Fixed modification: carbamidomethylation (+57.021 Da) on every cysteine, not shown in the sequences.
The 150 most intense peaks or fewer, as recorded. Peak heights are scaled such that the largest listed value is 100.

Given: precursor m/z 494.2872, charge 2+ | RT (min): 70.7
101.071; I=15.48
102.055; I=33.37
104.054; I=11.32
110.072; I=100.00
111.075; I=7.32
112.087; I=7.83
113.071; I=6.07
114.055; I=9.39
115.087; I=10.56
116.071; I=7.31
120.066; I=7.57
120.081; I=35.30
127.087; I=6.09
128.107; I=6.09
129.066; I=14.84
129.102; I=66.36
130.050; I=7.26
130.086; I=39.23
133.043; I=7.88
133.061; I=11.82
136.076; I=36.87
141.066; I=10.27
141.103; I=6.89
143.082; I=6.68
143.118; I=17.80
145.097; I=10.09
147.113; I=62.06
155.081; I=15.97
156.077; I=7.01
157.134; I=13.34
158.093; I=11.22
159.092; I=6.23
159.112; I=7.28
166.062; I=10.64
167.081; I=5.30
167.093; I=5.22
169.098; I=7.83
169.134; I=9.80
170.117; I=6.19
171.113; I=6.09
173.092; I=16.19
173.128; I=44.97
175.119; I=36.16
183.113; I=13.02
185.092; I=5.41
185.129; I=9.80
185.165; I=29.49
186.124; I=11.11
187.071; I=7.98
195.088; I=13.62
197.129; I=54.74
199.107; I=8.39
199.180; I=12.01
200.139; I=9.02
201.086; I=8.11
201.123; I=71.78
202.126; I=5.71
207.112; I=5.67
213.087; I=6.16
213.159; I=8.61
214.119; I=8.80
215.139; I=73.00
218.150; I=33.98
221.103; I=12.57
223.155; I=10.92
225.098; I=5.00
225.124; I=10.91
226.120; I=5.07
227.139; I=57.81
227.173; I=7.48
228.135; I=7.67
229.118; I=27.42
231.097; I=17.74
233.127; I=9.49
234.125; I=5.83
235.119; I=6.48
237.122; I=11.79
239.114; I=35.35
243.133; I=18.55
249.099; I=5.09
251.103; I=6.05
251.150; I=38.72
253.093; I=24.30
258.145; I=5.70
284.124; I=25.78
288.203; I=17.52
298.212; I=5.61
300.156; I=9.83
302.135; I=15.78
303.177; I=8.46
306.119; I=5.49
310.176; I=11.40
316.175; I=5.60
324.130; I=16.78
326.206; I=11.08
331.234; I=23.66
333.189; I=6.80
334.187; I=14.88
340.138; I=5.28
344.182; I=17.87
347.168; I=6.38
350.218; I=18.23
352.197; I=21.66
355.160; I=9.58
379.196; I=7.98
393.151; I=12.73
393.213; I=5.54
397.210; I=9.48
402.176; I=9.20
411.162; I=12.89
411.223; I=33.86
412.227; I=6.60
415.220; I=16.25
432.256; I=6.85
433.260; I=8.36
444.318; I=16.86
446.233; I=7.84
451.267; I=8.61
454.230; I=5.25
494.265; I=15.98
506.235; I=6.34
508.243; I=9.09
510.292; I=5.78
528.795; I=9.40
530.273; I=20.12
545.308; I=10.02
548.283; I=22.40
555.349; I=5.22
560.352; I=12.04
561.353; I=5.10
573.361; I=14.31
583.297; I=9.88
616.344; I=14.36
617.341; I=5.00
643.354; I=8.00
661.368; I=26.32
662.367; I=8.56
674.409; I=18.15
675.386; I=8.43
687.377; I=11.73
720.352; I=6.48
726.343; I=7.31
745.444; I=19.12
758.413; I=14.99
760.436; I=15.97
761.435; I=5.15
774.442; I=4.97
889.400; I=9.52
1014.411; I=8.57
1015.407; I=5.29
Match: ELATELLAK
Probability: 90%
Formula: C44H78N10O15 | Theoretical neutral mass: 986.5648 Da | Intensity explained: 27% | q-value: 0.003 | Source protein: Phosphoglycerate kinase 1, chloroplastic (PGK1, Q9LD57) | Measured neutral mass: 986.560 Da | Cleavage: one end was not made by the enzyme | Residues the ladder does not order: E1-L2
Annotated peaks:
* 102.055 = a1
* 129.102 = y1-H2O
* 130.086 = y1-NH3
* 147.113 = y1
* 200.139 = y2-H2O
* 201.123 = y2-NH3
* 202.126 = y2-NH3 isotope
* 215.139 = a2
* 218.150 = y2
* 225.124 = b2-H2O
* 243.133 = b2
* 284.124 = internal ATE-H2O
* 298.212 = internal LLA
* 302.135 = internal ATE
* 331.234 = y3
* 344.182 = internal TEL
* 397.210 = b4-H2O
* 415.220 = b4
* 444.318 = y4
* 555.349 = y5-H2O
* 573.361 = y5
* 674.409 = y6
* 745.444 = y7

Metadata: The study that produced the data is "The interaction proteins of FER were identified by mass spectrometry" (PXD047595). Species of origin: Arabidopsis thaliana. Protein cleavage by trypsin. Spectra were acquired by HCD fragmentation; the instrument was Q Exactive Plus.